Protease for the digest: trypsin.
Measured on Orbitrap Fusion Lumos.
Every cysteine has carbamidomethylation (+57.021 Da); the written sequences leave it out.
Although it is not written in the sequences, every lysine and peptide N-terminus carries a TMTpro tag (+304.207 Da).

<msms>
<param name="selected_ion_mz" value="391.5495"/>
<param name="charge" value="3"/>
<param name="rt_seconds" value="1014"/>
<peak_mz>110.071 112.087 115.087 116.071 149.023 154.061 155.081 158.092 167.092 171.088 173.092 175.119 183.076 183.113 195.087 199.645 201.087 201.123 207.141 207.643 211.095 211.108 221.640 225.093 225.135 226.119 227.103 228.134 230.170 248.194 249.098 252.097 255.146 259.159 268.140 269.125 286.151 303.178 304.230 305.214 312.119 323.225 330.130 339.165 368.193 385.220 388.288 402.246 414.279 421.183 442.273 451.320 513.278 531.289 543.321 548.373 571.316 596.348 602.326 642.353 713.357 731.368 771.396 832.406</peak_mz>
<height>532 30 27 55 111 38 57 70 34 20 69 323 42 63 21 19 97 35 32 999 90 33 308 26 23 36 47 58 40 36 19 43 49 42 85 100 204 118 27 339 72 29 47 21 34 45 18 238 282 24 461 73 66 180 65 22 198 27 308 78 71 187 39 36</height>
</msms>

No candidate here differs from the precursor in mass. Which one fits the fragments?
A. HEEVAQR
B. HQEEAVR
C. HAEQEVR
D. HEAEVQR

D, namely HEAEVQR. Match counts for b and y ions: 7 for A, 4 for B, 6 for C and 11 for D.

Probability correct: 99%
Ions assigned:
175.119 → y1
303.178 → y2
402.246 → y3
531.289 → y4
602.326 → y5
731.368 → y6
442.273 → b1
221.640 → b1++
571.316 → b2
642.353 → b3
771.396 → b4
158.092 → y1-NH3
286.151 → y2-NH3
385.220 → y3-NH3
513.278 → y4-H2O
713.357 → y6-H2O
414.279 → a1
543.321 → a2
173.092 → int. EA-CO
183.076 → int. EA-H2O
201.087 → int. EA
228.134 → int. VQ
312.119 → int. EAE-H2O
330.130 → int. EAE
110.071 → Imm-H
112.087 → Imm-R-NH3
305.214 → whole tag